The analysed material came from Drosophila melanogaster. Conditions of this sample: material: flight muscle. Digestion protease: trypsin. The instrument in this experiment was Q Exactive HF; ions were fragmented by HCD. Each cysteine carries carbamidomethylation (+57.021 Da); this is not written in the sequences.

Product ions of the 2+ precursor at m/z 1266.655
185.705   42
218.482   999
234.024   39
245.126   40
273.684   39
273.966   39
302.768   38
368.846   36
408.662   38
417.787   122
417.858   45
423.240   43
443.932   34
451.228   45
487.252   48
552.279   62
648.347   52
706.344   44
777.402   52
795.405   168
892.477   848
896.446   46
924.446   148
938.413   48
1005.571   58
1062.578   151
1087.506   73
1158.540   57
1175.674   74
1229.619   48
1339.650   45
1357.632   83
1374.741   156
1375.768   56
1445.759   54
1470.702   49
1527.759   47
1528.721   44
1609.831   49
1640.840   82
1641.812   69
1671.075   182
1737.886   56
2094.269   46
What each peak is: 648.35 (y6); 892.48 (y8); 1005.57 (y9); 1062.58 (y10); 1175.67 (y11); 1374.74 (y13); 451.23 (b4); 552.28 (b5); 795.41 (b8); 924.45 (b9); 1087.51 (b10); 1158.54 (b11); 1357.63 (b13); 1470.70 (b14); 1527.76 (b15); 1640.84 (b16); 1737.89 (b17); 896.45 (y17-NH3 2+); 706.34 (b7-H2O); 777.40 (b8-H2O); 1339.65 (b13-H2O); 487.25 (int PFLE)
Likeliest peptide: VVDHTTAAEYAAQLGIPFLETSAK
Conf.: 0.99
PTMs: none; Elemental formula: C114H178N28O37; Explained intensity: 53%; Cleavages seen: 12 of 23; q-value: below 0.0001; Protein: FI01544p (Rab1, O18332); Position in protein: 133-156; Species: Drosophila melanogaster; Order not shown by the fragments: V1-H4, T6-A8, A12-Q13, L19-K24